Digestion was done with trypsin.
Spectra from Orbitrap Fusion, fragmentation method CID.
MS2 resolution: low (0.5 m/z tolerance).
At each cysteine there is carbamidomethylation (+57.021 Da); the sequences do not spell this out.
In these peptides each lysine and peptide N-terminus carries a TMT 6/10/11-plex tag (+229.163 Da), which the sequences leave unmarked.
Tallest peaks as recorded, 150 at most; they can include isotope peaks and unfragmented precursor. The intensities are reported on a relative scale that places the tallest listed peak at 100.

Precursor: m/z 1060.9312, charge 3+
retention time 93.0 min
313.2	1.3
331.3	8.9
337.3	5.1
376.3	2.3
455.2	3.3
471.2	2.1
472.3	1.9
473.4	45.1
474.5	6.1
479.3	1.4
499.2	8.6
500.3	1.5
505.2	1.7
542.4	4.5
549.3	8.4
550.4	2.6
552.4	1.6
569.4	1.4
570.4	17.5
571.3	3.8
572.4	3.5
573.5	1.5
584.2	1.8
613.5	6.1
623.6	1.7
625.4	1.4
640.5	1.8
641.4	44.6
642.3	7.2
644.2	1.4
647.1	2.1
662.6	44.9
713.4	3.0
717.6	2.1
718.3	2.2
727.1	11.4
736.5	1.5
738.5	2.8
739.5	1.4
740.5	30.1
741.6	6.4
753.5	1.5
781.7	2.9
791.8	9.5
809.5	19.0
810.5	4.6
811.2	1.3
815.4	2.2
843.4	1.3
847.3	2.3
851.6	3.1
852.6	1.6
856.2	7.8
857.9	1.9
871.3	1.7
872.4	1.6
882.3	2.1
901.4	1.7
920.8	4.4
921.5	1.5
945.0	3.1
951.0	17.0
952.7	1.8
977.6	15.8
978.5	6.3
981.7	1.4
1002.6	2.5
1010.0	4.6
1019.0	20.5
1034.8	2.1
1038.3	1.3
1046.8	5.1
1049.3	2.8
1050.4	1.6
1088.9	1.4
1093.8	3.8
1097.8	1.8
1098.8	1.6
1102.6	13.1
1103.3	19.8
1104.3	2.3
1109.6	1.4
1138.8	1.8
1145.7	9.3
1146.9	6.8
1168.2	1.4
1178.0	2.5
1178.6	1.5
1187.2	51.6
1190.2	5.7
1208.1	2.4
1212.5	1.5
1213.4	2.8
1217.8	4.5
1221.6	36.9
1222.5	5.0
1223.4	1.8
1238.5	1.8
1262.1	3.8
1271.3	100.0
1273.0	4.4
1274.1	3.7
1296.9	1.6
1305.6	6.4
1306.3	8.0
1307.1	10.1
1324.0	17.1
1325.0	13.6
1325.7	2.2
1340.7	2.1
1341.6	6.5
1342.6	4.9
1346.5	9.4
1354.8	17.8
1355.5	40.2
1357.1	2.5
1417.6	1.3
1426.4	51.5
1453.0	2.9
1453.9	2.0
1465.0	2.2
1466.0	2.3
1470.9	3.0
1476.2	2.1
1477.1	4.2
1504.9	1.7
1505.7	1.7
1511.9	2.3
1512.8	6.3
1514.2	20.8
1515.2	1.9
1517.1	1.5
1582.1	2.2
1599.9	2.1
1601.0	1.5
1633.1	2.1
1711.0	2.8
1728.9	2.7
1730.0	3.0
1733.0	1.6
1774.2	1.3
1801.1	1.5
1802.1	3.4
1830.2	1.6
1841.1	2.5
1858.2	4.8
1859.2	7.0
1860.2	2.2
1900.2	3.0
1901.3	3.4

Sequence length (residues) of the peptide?
Length: 25 residues.

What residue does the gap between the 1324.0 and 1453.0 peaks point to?
Observed difference: 129.0. Matching residue: glutamate (E). Residue mass: 129.0.

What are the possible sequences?
TPAAAPAPAPAPVEEEEPEKPAVPK (confident)

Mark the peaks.
y1 +K: 376.3
y2 +P: 473.4
y5 +PAV: 740.5
y6(2+) +K: 549.3
y8 +PE: 1324.0
y9 +E: 1453.0
y11 +EE: 1711.0
y14(2+) +PVE: 1019.0
y16(2+) +PA: 1102.6
y21(2+): 1306.3
y24(3+) +PAA: 951.0
b1 +T: 331.3
b4 +PAA: 570.4
b5 +A: 641.4
b6 +P: 738.5
b7 +A: 809.5
b9 +PA: 977.6
b11 +PA: 1145.7
b14 +PVE: 1470.9
b15 +E: 1599.9
b16 +E: 1728.9
b20(2+): 1221.6
b23(2+) +PAV: 1354.8
b23-NH3(2+): 1346.5
a3: 471.2
a4: 542.4
b13-H2O(2+) or y8(2+): 662.6
y9(2+) or b14-H2O(2+): 727.1
y2+i: 474.5
b4+i: 571.3
b5+i: 642.3
b6+i: 739.5
y5+i: 741.6
b7+i: 810.5
b9+i: 978.5
b11+i: 1146.9
y8+i: 1325.0
y9+i: 1453.9
b15+i: 1601.0
b16+i: 1730.0

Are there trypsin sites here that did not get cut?
Missed sites: 0.

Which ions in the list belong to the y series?
y1, y2, y5, y6, y8, y9, y11, y14, y16, y21 and y24.

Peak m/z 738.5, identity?
It is b6 at m/z 738.5: the first 6 residues (TPAAAP), charge 1+.

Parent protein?
Nucleolar protein 1 (PAPYR_1303, A0ABQ8UXL4), residues 827 to 851.